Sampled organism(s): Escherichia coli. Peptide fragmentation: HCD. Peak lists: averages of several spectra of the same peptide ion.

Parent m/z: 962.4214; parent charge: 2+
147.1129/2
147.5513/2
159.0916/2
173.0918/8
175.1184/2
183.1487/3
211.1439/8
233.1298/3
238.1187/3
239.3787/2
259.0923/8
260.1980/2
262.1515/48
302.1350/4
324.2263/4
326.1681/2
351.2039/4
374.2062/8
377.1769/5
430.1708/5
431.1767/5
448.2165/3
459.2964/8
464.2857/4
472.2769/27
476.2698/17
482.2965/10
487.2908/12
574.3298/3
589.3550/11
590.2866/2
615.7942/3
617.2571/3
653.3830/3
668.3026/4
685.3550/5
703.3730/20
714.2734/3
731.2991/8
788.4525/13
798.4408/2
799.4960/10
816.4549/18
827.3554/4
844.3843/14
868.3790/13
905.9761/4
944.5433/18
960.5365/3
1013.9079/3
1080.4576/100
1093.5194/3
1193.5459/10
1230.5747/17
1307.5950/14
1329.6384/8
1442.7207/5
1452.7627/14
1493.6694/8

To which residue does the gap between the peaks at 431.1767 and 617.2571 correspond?
The observed gap, 186.0804, agrees with the residue mass of tryptophan (W), 186.0793.

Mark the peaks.
175.12,y_1
262.15,y_2
377.18,y_3
448.22,y_4
668.30,y_6
868.38,y_8
1080.46,y_10
1193.55,y_11
1307.60,y_12
1493.67,y_13
173.09,b_2
302.14,b_3
431.18,b_4
617.26,b_5
731.30,b_6
844.38,b_7
714.27,b_6-NH3
827.36,b_7-NH3
183.15,internal-IP-CO
211.14,internal-IP
259.09,internal-EE
326.17,internal-IPD
430.17,internal-EWN
159.09,Imm-W

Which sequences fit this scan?
TAEEWNIPDAEGYAN(+0.98)SR (confidence 0.99)